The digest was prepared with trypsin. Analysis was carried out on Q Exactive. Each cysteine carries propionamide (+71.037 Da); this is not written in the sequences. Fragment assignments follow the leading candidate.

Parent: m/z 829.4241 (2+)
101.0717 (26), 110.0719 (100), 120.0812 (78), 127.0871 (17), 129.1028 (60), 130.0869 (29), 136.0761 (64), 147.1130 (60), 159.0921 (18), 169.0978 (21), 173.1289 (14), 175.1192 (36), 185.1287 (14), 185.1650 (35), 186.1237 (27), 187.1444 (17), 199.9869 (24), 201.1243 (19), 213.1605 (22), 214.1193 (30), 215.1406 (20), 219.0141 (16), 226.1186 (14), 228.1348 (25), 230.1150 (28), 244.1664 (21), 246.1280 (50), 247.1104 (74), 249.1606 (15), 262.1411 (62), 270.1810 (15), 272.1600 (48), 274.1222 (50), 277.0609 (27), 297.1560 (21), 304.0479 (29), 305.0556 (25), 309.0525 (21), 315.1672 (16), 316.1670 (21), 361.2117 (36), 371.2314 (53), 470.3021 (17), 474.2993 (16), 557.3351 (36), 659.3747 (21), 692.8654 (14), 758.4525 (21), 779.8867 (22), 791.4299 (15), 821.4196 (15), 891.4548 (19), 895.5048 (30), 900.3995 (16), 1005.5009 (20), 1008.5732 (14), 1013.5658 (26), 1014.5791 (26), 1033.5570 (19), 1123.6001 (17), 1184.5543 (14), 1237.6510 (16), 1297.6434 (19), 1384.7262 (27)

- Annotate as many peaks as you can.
  y1 +K: 147.1130
y2 +D: 262.1411
y3 +V: 361.2117
y4 +L: 474.2993
y6 +NA: 659.3747
y7 +V: 758.4525
y8 +H: 895.5048
y9 +L: 1008.5732
y10 +D: 1123.6001
y11 +N: 1237.6510
y12 +F: 1384.7262
y12²⁺: 692.8654
y13²⁺ +C: 779.8867
b2 +VC: 274.1222
b7: 900.3995
b10 +VNA: 1184.5543
b11 +L: 1297.6434
y1-H2O: 129.1028
y1-NH3: 130.0869
a2: 246.1280
immonium H: 110.0719
immonium F: 120.0812

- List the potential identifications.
  VCFNDLHVNALVDK
Conf.: 99%